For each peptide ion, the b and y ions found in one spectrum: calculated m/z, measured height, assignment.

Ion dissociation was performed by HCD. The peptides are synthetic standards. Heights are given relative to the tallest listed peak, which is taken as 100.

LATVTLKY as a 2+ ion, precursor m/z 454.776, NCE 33
182.08 35 y1
185.13 72 b2
286.18 18 b3
310.18 100 y2
312.19 1 y5++
364.24 1 b7++
423.26 26 y3
486.29 6 b5
524.31 54 y4
623.38 16 y5
724.42 36 y6
727.47 1 b7
795.46 24 y7

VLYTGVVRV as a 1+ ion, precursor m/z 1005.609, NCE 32
213.16 4 b2
274.19 3 y2
373.26 2 y3
376.22 3 b3
477.27 2 b4
529.35 3 y5
534.29 9 b5
630.39 2 y6
633.36 10 b6
732.43 2 b7
793.46 1 y7
888.53 11 b8
906.54 100 y8

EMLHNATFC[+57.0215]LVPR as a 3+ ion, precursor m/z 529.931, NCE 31
175.12 16 y1
186.12 1 y3++
261.09 2 b2
272.17 45 y2
322.68 14 y5++
371.24 54 y3
396.22 5 y6++
484.32 100 y4
511.23 6 b4
607.81 3 y10++
625.28 6 b5
644.35 93 y5
664.35 1 y11++
696.31 12 b6
791.42 31 y6
797.36 17 b7
892.47 4 y7
944.43 7 b8
1077.55 3 y9
1104.46 3 b9

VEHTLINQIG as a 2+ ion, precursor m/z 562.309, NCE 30
189.12 32 y2
229.12 9 b2
317.18 4 y3
347.20 3 b6++
366.18 9 b3
404.22 32 b7++
431.22 2 y4
467.22 14 b4
468.25 35 b8++
524.79 2 b9++
544.31 4 y5
580.31 40 b5
693.39 59 b6
807.44 37 b7
935.49 100 b8

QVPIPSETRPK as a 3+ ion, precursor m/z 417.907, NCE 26
228.13 10 b2
244.17 1 y2
251.16 3 y4++
407.72 100 y7++
438.27 1 b4
464.27 5 y8++
501.31 7 y4
512.79 22 y9++
630.36 7 y5
717.39 12 y6
814.44 49 y7

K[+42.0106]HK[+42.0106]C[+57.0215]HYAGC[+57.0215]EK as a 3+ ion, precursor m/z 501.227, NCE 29
147.11 42 y1
308.17 62 b2
388.19 50 b5++
469.72 10 b6++
478.28 13 b3
493.21 41 y4
505.24 14 b7++
533.75 27 b8++
564.24 96 y5
597.76 100 y9++
613.76 26 b9++
666.28 91 y10++
678.28 32 b10++
727.31 58 y6
775.37 32 b5

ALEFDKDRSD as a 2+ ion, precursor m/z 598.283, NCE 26
185.13 57 b2
221.08 2 y2
314.17 32 b3
368.17 2 y6++
377.18 14 y3
441.70 33 y7++
461.24 4 b4
488.25 11 b8++
492.20 18 y4
506.22 100 y8++
531.76 14 b9++
562.76 48 y9++
576.27 9 b5
620.30 35 y5
735.33 44 y6
819.39 7 b7
882.40 61 y7
1011.44 57 y8

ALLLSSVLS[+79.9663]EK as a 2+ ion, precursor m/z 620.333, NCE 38
147.11 29 y1
185.13 100 b2
276.16 7 y2
298.21 51 b3
411.30 4 b4
443.15 10 y3
829.37 19 y7
942.45 8 y8

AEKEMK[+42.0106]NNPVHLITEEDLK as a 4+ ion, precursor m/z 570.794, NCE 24
147.11 7 y1
201.09 16 b2
260.20 26 y2
329.18 2 b3
367.68 2 y6++
375.22 2 y3
380.19 9 b6++
431.91 9 y11+++
437.21 6 b7++
458.22 6 b4
478.58 2 b12+++
494.23 11 b8++
504.27 5 y4
516.27 1 b13+++
549.30 22 y9++
549.96 2 b14+++
589.27 9 b5
598.83 2 y10++
608.32 1 y15+++
633.31 7 y5
647.36 100 y11++
660.82 9 b11++
694.03 51 y17+++
704.38 29 y12++
717.36 19 b12++
734.36 32 y6
737.04 22 y18+++
759.37 11 b6
761.40 35 y13++
773.91 5 b13++
824.43 2 b14++
846.45 4 y14++
847.44 12 y7
873.41 6 b7
888.95 1 b15++
960.52 8 y8
976.49 2 y16++
987.46 4 b8
1097.58 4 y9

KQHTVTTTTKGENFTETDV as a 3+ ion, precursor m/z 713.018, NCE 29
118.09 48 y1
233.11 100 y2
257.16 13 b2
297.67 5 b5++
334.16 33 y3
348.20 12 b6++
394.22 22 b3
398.72 9 b7++
449.24 10 b8++
495.27 14 b4
499.77 4 b9++
563.81 6 b10++
592.33 5 b11++
594.34 32 b5
656.85 18 b12++
695.38 25 b6
713.87 45 b13++
787.40 73 b14++
796.43 15 b7
837.93 50 b15++
897.48 9 b8
902.45 93 b16++
952.97 35 b17++
998.53 11 b9
1010.48 72 b18++

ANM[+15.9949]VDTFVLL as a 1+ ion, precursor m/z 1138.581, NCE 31
186.09 17 b2
333.12 100 b3
432.19 32 b4
547.22 30 b5
648.27 22 b6
795.33 52 b7
894.40 30 b8

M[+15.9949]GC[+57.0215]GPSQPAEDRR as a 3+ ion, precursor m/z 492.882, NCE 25
166.11 15 y2++
175.12 1 y1
205.06 13 b2
223.63 2 y3++
331.22 4 y2
365.09 18 b3
372.19 19 y6++
422.12 3 b4
436.22 5 y7++
479.74 8 y8++
528.27 37 y9++
556.78 100 y10++
636.79 49 y11++
665.30 46 y12++
734.26 1 b7
743.38 2 y6
1146.42 2 b11